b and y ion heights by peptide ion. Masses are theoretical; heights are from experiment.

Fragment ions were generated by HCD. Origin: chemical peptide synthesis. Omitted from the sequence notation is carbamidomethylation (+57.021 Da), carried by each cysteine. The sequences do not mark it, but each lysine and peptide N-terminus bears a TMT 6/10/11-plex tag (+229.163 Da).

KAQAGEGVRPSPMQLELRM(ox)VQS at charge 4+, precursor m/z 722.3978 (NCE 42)
106.050 ... 8 "y1+"
234.108 ... 12 "y2+"
294.218 ... 28 "b1++"
329.736 ... 30 "b2++"
393.766 ... 72 "b3++"
429.284 ... 24 "b4++"
452.610 ... 30 "b9+++"
457.795 ... 28 "b5++"
513.972 ... 12 "b11+++"
522.316 ... 54 "b6++"
550.827 ... 86 "b7++"
587.428 ... 14 "b1+"
590.003 ... 26 "b13+++"
600.361 ... 40 "b8++"
632.689 ... 98 "b14+++"
670.384 ... 84 "b15+++"
678.412 ... 14 "b9++"
713.398 ... 100 "b16+++"
751.093 ... 18 "b17+++"
803.126 ... 8 "b18+++"
884.501 ... 26 "b13++"
948.530 ... 34 "b14++"
1005.072 ... 12 "b15++"
1069.593 ... 20 "b16++"
1119.583 ... 14 "y9+"

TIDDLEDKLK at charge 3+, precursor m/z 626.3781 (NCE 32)
331.218 ... 11 "b1+"
376.276 ... 15 "y1+"
423.812 ... 100 "y3++"
444.302 ... 6 "b2+"
481.326 ... 20 "y4++"
489.360 ... 7 "y2+"
545.847 ... 4 "y5++"
559.329 ... 24 "b3+"
602.389 ... 75 "y6++"
659.903 ... 35 "y7++"
674.356 ... 34 "b4+"
694.887 ... 8 "b8++"
717.416 ... 8 "y8++"
751.429 ... 7 "b9++"
773.958 ... 11 "y9++"
787.440 ... 2 "b5+"
916.482 ... 4 "b6+"
1031.509 ... 18 "b7+"

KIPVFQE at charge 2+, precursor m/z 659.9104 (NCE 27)
148.060 ... 1 "y1+"
276.119 ... 9 "y2+"
423.187 ... 10 "y3+"
448.820 ... 57 "b4++"
522.354 ... 52 "b5++"
586.384 ... 100 "b6++"
587.428 ... 13 "b1+"
619.309 ... 20 "y5+"
700.512 ... 24 "b2+"
732.393 ... 4 "y6+"
896.633 ... 8 "b4+"
1043.702 ... 7 "b5+"

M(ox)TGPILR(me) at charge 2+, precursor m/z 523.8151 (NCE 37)
189.135 ... 100 "y1+"
302.219 ... 3 "y2+"
377.206 ... 6 "b1+"
512.355 ... 4 "y4+"
535.275 ... 10 "b3+"
569.377 ... 52 "y5+"
670.425 ... 14 "y6+"
745.412 ... 9 "b5+"
858.496 ... 3 "b6+"

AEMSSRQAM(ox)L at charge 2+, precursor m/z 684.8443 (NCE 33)
132.102 ... 6 "y1+"
279.137 ... 40 "y2+"
301.207 ... 81 "b1+"
350.174 ... 19 "y3+"
430.250 ... 82 "b2+"
446.231 ... 68 "b6++"
510.261 ... 38 "b7++"
545.779 ... 48 "b8++"
561.290 ... 44 "b3+"
619.297 ... 100 "b9++"
648.322 ... 45 "b4+"
735.354 ... 24 "b5+"
808.398 ... 18 "y7+"
891.456 ... 13 "b6+"
939.439 ... 22 "y8+"

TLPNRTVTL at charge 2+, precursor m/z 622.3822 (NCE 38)
132.102 ... 7 "y1+"
233.150 ... 41 "y2+"
331.218 ... 68 "b1+"
332.218 ... 8 "y3+"
406.253 ... 41 "b5++"
444.302 ... 100 "b2+"
456.777 ... 21 "b6++"
457.277 ... 8 "y8++"
506.311 ... 24 "b7++"
541.355 ... 2 "b3+"
556.835 ... 36 "b8++"
589.367 ... 5 "y5+"
655.398 ... 18 "b4+"
703.410 ... 2 "y6+"
800.462 ... 57 "y7+"
912.546 ... 2 "b6+"
913.547 ... 25 "y8+"
1011.615 ... 2 "b7+"

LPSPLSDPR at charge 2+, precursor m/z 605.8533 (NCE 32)
175.119 ... 9 "y1+"
272.172 ... 100 "y2+"
343.254 ... 24 "b1+"
527.339 ... 5 "b3+"
684.367 ... 2 "y6+"
737.476 ... 2 "b5+"
771.400 ... 1 "y7+"
824.508 ... 2 "b6+"
868.452 ... 30 "y8+"
939.535 ... 82 "b7+"